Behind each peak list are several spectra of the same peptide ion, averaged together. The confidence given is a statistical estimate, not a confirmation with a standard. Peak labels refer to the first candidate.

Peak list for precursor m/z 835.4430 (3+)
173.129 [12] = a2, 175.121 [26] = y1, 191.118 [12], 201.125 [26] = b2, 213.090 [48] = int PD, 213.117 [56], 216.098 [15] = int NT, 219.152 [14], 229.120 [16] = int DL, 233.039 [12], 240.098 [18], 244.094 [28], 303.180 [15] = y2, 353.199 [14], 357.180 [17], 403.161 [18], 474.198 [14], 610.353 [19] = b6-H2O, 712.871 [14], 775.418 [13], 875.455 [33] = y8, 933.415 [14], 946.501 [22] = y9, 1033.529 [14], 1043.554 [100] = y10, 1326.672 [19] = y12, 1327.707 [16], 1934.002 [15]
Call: TVVNTLQPDLPPWPATGTIAEQR (0.90)
Modifications: none | Chemical formula: C112H178N30O35 | Explained intensity: 55% | Stretches of unproven order: T1-V2, V3-P11, P12-W13, T16-E21

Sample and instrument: The sample under study is from Escherichia coli. The method of fragmentation was HCD.